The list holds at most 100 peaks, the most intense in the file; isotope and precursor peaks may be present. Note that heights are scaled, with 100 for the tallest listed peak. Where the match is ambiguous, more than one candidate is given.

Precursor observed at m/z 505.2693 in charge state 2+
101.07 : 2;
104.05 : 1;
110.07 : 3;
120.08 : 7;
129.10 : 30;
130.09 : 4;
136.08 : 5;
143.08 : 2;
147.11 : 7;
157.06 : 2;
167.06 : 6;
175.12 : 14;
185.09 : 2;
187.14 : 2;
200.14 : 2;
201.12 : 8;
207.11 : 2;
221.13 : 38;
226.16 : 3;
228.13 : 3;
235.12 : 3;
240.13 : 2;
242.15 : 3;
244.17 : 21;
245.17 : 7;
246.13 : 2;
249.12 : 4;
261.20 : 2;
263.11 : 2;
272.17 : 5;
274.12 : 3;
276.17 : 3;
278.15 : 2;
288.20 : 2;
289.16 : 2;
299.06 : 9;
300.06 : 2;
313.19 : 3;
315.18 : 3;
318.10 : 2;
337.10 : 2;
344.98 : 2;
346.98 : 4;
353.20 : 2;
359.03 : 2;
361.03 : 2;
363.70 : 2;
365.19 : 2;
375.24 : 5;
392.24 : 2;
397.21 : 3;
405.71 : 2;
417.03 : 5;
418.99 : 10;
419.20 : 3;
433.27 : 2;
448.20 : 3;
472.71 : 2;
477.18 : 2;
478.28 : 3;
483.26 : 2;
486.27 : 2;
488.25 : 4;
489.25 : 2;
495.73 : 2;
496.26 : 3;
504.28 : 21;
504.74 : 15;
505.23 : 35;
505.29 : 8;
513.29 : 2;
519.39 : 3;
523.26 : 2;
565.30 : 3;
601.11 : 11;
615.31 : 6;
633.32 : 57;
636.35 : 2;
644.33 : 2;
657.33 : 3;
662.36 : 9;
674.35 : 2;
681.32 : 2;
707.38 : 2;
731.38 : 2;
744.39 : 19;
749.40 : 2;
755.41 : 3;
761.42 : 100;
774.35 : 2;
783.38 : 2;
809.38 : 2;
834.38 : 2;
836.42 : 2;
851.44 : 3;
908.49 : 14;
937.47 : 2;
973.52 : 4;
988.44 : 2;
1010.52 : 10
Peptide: TFKEESLR
Match confidence: confident
Chemical formula: C44H72N12O15
Precursor error: +0.0 ppm
Intensity explained: 44%
Backbone bonds with an ion: 6 of 7
Residues the ladder does not order: none
Assignments:
- 175.12: y1 +R
- 288.20: y2 +L
- 375.24: y3 +S
- 633.32: y5 +EE
- 761.42: y6 +K
- 908.49: y7 +F
- 249.12: b2 +TF
- 486.27: y4-H2O
- 615.31: y5-H2O
- 744.39: y6-NH3
- 488.25: b4-H2O
- 221.13: a2
- 496.26: parent-H2O++
- 201.12: internal SL
- 276.17: internal FK
- 120.08: immonium F
- 489.25: b4-H2O isotope

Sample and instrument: Experimental condition: organism: Cuerna striata; material: spermatostyles (pooled from several males); extract: SDS-PAGE gel slice, in-gel tryptic digest; fraction: gel slice 2. Proteolysis was carried out with trypsin. Acquired on Orbitrap Fusion Lumos.